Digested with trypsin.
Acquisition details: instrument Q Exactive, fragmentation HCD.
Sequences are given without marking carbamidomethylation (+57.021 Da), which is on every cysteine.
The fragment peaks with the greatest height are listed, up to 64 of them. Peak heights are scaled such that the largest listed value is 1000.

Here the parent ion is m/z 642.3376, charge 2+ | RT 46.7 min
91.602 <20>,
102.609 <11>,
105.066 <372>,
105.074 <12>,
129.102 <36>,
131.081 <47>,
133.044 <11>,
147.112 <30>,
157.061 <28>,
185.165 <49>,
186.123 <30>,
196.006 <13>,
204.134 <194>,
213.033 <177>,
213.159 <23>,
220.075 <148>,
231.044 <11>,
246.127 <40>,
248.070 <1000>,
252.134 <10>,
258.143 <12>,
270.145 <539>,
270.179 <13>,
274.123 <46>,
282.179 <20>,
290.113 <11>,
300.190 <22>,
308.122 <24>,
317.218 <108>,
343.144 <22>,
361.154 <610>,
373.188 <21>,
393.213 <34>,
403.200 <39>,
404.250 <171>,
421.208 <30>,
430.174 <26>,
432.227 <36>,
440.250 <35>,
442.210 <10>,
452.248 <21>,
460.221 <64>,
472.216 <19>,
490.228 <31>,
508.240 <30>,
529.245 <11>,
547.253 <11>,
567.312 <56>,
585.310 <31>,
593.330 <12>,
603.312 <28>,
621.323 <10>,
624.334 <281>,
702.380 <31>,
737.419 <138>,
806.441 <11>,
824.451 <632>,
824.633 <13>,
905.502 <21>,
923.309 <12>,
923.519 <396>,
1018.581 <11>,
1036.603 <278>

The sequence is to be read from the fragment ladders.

The precursor sits at m/z 642.3376 with charge 2+, so the neutral mass is 1282.661 Da.

y series, reading in from the C-terminus, initial value water plus a proton (19.018):
y1 147.112: +128.094 = K
y2 204.134: +57.022 = G
y3 317.218: +113.084 = L/I
y4 404.250: +87.032 = S
y5 567.312: +163.062 = Y
y6 624.334: +57.022 = G
y7 737.419: +113.085 = L/I
y8 824.451: +87.032 = S
y9 923.519: +99.068 = V
y10 1036.603: +113.084 = L/I
Between the last y ion and the whole peptide (MH+): 247.06 = a gap that may be C(+57.02) + S (this step gives no order)

Starting from a proton (1.007), the b series reads from the N-terminus:
b2 248.070: +247.063 = a gap that may be C(+57.02) + S (this step gives no order)
b3 361.154: +113.084 = L/I
b4 460.221: +99.067 = V
b5 547.253: +87.032 = S

Reading, N- to C-terminus: {247.063}LVSLGYSLGK (unresolved stretches are given as masses). Mass does not tell L from I, so L stands for either.

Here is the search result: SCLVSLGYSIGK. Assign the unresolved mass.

247.063: SC[+57.0215], 247.063 by calculation
Total: 1282.659 Da calculated, 1282.661 Da from the precursor.

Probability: 99%
Ion assignments: y1 +K 147.112, y2 +G 204.134, y3 +I 317.218, y4 +S 404.250, y5 +Y 567.312, y6 +G 624.334, y7 +L 737.419, y8 +S 824.451, y9 +V 923.519, y10 +L 1036.603, b2 +SC 248.070, b3 +L 361.154, b4 +V 460.221, b5 +S 547.253, y1-18 129.102, y2-18 186.123, y3-17 300.190, y8-18 806.441, y9-18 905.502, b3-18 343.144, b4-18 442.210, b5-18 529.245, a2 220.075, a4 432.227, internal LV-28 185.165, internal LV 213.159, internal CL-28 246.127, internal SLG 258.143, internal CL 274.123, internal GYS-18 290.113, internal GYS 308.122, internal CLV 373.188, internal SLGY 421.208, immonium C(cam) 133.044